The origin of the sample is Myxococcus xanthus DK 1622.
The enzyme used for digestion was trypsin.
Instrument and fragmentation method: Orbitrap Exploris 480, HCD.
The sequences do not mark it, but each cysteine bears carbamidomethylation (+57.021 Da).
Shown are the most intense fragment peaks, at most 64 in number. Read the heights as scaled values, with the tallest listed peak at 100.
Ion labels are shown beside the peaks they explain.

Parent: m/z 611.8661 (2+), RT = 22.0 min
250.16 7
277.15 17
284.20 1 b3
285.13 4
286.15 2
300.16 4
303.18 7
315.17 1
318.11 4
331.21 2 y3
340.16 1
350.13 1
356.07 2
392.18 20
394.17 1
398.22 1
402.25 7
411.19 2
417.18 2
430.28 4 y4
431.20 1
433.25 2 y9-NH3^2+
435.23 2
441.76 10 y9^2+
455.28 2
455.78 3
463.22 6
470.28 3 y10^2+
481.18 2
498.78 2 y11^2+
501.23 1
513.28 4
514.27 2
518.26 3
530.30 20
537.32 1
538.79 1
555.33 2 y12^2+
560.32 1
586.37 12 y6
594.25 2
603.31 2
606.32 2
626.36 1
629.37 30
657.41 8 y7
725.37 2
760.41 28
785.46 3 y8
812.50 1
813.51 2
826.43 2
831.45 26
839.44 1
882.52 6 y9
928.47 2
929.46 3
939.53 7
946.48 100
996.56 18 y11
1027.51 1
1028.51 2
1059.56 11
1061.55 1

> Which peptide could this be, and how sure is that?
LLGGPQAGVVVGR
Confidence: secure
Looks chimeric with: YLDAMVQVQR [z=2] - b2 at 277.15, y2 at 303.18, b3 at 392.18, y3 at 402.25, b4 at 463.22, y4 at 530.30, y5 at 629.37, y6 at 760.41, y7 at 831.45, y8 at 946.48, y9 at 1059.56